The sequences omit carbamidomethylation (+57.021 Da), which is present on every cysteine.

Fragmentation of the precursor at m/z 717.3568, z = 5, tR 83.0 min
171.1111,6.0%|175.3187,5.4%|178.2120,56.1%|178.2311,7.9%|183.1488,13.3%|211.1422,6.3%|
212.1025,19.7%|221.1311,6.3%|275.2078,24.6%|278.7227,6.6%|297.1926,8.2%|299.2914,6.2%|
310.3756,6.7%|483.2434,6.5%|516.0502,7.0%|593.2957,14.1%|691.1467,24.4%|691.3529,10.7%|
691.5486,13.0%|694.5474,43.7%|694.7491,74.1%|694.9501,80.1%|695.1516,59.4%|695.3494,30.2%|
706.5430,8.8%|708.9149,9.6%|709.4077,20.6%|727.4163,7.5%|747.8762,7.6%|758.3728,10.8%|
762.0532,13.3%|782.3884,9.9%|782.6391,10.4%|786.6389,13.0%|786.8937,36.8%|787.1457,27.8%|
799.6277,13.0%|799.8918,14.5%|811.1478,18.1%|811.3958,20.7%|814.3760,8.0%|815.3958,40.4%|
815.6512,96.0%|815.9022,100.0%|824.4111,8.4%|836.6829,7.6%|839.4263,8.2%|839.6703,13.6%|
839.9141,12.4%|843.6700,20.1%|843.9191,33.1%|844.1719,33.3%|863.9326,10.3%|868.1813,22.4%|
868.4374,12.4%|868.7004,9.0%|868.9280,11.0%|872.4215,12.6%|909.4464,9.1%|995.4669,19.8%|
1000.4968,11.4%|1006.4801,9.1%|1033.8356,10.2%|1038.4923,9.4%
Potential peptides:
1. GGPLDGTYRLIQFHFHWGSLDGQGSEHTVDKK (uncertain)
Marked peaks:
212.1025: b3
275.2078: y2
593.2957: y11²⁺
694.5474: y30⁵⁺
694.7491: y30⁵⁺ 13C
694.9501: y30⁵⁺ 13C2
695.1516: y30⁵⁺ 13C3
709.4077: y6-H2O
727.4163: y6
839.4263: y7-NH3
872.4215: y16²⁺
1000.4968: y9

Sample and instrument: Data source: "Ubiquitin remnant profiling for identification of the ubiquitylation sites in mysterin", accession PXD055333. The sample comes from Homo sapiens. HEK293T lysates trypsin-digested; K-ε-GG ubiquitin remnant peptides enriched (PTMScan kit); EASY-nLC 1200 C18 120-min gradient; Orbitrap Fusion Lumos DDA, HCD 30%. Experimental condition: strain: HEK293T; material: cells; genotype: mysterin wild type overexpression; extract: K-ε-GG ubiquitin remnant peptide enrichment. Protease for the digest: trypsin. Recorded with HCD fragmentation (instrument: Orbitrap Fusion Lumos).